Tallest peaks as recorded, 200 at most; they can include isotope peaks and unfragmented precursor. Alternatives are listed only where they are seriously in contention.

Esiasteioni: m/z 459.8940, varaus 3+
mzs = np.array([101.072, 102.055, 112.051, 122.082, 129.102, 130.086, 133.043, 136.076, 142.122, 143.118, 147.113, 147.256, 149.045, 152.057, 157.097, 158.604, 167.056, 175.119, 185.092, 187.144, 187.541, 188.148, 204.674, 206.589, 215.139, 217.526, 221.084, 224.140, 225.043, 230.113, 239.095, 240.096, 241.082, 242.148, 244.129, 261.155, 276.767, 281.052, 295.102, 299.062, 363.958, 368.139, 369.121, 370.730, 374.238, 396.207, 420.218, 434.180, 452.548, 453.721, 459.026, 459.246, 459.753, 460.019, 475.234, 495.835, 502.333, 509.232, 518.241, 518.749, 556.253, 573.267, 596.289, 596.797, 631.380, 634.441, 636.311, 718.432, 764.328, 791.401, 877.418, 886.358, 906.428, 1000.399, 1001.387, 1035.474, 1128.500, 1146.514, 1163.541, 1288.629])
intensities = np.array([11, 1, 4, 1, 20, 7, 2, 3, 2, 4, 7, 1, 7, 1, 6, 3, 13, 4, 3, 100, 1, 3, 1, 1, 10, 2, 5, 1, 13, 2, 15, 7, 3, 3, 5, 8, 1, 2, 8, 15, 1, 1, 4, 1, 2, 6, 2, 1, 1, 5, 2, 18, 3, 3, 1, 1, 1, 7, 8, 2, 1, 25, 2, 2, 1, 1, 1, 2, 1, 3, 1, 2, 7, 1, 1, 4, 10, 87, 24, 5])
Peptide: TLQEDC[+57.0215]EKLNK
Match probability: 99%
Elemental formula: C56H96N16O22S
Calculated monoisotopic mass: 1376.6606 Da
Intensity explained: 64%
Bonds covered: 9 of 10
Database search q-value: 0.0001
Protein match: Pantothenate synthetase (panC, Q8X930)
Position in protein: 74-84
Species: Escherichia coli
What each peak is: y1 147.11, y2 261.16, y3 374.24, y4 502.33, y5 631.38, y6 791.40, y6²⁺ 396.21, y7 906.43, y7²⁺ 453.72, y8 1035.47, y8²⁺ 518.24, y9 1163.54, b2 215.14, y1-H2O 129.10, y1-NH3 130.09, y2-NH3 244.13, y8-H2O²⁺ 509.23, y9-NH3 1146.51, y9-H2O²⁺ 573.27, a2 187.14, internal-LQ 242.15, Q immonium 101.07, E immonium 102.06, C(cam) immonium 133.04, a2 isotope 188.15

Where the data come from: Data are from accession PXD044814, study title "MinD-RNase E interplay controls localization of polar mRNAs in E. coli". The specimen is from Escherichia coli. The digest was prepared with trypsin. The instrument used was Q Exactive Plus. Processing: isotope clusters collapsed and converted to charge 1; other peaks left as measured.